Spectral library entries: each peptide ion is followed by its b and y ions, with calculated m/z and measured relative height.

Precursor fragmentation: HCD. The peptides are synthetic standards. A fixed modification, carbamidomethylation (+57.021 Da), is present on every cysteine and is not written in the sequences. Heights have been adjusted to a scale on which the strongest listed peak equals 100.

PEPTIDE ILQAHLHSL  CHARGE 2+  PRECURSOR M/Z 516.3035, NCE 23
132.102|28[y1] 219.134|26[y2] 227.175|40[b2] 355.234|24[b3] 356.193|14[y3] 403.219|72[y7²⁺]
407.240|27[b7²⁺] 426.271|8[b4] 450.756|45[b8²⁺] 459.761|91[y8²⁺] 469.277|13[y4] 606.336|22[y5]
676.414|12[b6] 677.373|45[y6] 805.432|100[y7] 813.473|21[b7] 918.516|15[y8]

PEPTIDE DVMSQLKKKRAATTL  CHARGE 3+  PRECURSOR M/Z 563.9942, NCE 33
132.102|17[y1] 215.103|24[b2] 233.150|5[y2] 346.143|2[b3] 508.832|3[y9²⁺] 565.374|4[y10²⁺]
629.404|4[y11²⁺] 632.373|3[y6] 672.920|42[y12²⁺] 678.893|2[b12²⁺] 738.440|100[y13²⁺] 760.468|5[y7]
779.940|8[b14²⁺] 787.974|1[y14²⁺] 888.562|5[y8] 1016.657|3[y9] 1129.742|1[y10]

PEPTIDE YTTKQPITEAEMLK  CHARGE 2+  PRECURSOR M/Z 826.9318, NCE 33
147.113|19[y1] 260.197|15[y2] 265.118|11[b2] 391.237|11[y3] 494.261|10[b4] 520.280|8[y4]
591.317|10[y5] 622.320|53[b5] 631.817|5[b11²⁺] 644.352|4[y11²⁺] 720.360|7[y6] 821.407|12[y7]
832.456|4[b7] 933.504|3[b8] 934.491|5[y8] 1031.544|100[y9] 1133.584|3[b10] 1159.603|13[y10]
1262.626|3[b11] 1287.698|3[y11]

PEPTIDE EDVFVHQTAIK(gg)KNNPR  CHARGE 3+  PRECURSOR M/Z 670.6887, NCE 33
175.119|9[y1] 245.077|60[b2] 272.172|17[y2] 344.145|31[b3] 386.215|10[y3] 435.749|13[y6²⁺]
491.214|9[b4] 492.291|13[y7²⁺] 500.258|45[y4] 628.353|50[y5] 642.363|25[y10²⁺] 710.892|100[y11²⁺]
760.426|42[y12²⁺] 833.960|35[y13²⁺] 870.490|29[y6] 883.495|23[y14²⁺] 983.574|11[y7] 1054.612|17[y8]
1155.659|35[y9] 1283.718|13[y10]

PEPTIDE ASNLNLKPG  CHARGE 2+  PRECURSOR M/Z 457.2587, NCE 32
159.076|18[b2] 173.092|100[y2] 273.119|18[b3] 301.187|31[y3] 321.203|3[y6²⁺] 386.203|6[b4]
414.271|10[y4] 500.246|4[b5] 528.314|24[y5] 613.330|5[b6] 641.398|14[y6] 755.441|7[y7]
842.473|3[y8]

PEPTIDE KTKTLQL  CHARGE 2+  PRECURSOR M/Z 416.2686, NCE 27
132.102|40[y1] 230.150|13[b2] 260.160|26[y2] 286.692|9[b5²⁺] 350.721|35[b6²⁺] 358.245|8[b3]
373.245|6[y3] 459.293|5[b4] 474.292|5[y4] 572.377|22[b5] 602.387|28[y5] 700.435|30[b6]
703.435|100[y6]

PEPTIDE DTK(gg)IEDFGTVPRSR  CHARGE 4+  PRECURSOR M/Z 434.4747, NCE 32
175.119|9[y1] 217.082|8[b2] 258.156|8[y4²⁺] 262.151|3[y2] 307.175|3[y8³⁺] 307.690|6[y5²⁺]
358.214|12[y6²⁺] 386.725|96[y7²⁺] 459.220|27[b3] 460.259|100[y8²⁺] 515.305|14[y4] 517.773|72[y9²⁺]
572.304|5[b4] 582.294|58[y10²⁺] 638.836|24[y11²⁺] 715.421|2[y6] 737.370|26[b12²⁺] 772.442|8[y7]
816.373|2[b6]

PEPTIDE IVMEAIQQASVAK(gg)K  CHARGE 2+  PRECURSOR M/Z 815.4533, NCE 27
147.113|18[y1] 213.160|39[b2] 389.251|14[y2] 460.288|37[y3] 473.243|18[b4] 544.280|57[b5]
559.356|15[y4] 646.388|44[y5] 657.364|19[b6] 709.377|33[y12²⁺] 717.425|49[y6] 758.911|16[y13²⁺]
845.484|51[y7] 973.543|100[y8] 984.518|24[b9] 1086.627|62[y9] 1157.664|51[y10] 1286.706|22[y11]
1417.747|24[y12]

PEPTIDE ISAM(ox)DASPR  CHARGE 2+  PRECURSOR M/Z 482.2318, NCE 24
175.119|2[y1] 201.123|40[b2] 272.172|18[y2] 359.204|25[y3] 382.174|69[y7²⁺] 419.196|12[b4]
425.690|46[y8²⁺] 430.241|26[y4] 534.223|6[b5] 545.268|55[y5] 605.260|3[b6] 692.292|42[b7]
763.340|83[y7] 850.372|100[y8]

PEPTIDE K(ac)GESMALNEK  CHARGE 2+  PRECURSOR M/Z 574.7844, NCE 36
147.113|39[y1] 228.134|100[b2] 276.155|35[y2] 357.177|56[b3] 390.198|69[y3] 444.209|9[b4]
503.282|50[y4] 574.320|87[y5] 646.286|7[b6] 705.360|18[y6] 792.392|41[y7] 921.435|16[y8]
978.456|69[y9]